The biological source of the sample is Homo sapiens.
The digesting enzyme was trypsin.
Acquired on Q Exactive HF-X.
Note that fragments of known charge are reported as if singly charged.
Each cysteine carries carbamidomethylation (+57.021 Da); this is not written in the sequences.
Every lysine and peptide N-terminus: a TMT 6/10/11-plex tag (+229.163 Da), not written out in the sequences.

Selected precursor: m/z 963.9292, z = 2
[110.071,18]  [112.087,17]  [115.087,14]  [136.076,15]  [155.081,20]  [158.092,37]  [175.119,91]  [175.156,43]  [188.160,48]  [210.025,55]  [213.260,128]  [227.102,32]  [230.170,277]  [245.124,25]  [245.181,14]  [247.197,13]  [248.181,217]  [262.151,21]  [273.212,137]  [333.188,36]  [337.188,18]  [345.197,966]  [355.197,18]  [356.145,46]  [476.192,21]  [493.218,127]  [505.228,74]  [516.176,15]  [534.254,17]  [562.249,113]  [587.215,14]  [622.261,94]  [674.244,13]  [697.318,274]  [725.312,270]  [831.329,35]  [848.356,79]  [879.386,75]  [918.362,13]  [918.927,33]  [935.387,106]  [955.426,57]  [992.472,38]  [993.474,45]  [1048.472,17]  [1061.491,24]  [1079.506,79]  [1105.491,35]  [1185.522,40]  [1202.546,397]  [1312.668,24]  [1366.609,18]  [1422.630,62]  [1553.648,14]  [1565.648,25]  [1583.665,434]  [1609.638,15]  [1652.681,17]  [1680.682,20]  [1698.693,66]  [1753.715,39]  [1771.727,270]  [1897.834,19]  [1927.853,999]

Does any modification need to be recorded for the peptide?
Yes. To report: deamidation on N1.

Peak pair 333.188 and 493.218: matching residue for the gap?
The step is 160.030; cysteine (C) with carbamidomethylation has residue mass 160.031 and matches it.

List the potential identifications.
{"N[Deamidated]CGYPGISPEECASR": 0.99}

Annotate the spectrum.
175.119  y1 +R
262.151  y2 +S
333.188  y3 +A
493.218  y4 +C
622.261  y5 +E
848.356  y7 +PE
935.387  y8 +S
1048.472  y9 +I
1105.491  y10 +G
1202.546  y11 +P
1422.630  y13 +GY
345.197  b1 +N[Deamidated]
505.228  b2 +C
562.249  b3 +G
725.312  b4 +Y
879.386  b6 +PG
992.472  b7 +I
1079.506  b8 +S
158.092  y1-NH3
245.124  y2-NH3
476.192  y4-NH3
831.329  y7-NH3
918.362  y8-NH3
1185.522  y11-NH3
1565.648  y14-NH3
1061.491  b8-H2O
534.254  a3
697.318  a4
155.081  int(PG)
227.102  int(PE)
355.197  int(PGIS)
356.145  int(PEE)
516.176  int(PEEC)
587.215  int(PEECA)
674.244  int(PEECAS)
112.087  imm(R-NH3)
136.076  imm(Y)
230.170  whole tag
993.474  b7 13C

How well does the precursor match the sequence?
The error is -0.6 ppm relative to the theoretical m/z of 963.9298.

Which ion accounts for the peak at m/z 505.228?
The ion b2 accounts for m/z 505.228: the first 2 residues (NC), charge 1+.

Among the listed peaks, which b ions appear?
b1, b2, b3, b4, b6, b7 and b8.

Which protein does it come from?
Trefoil factor 2 (TFF2, Q03403), residues 90 to 104.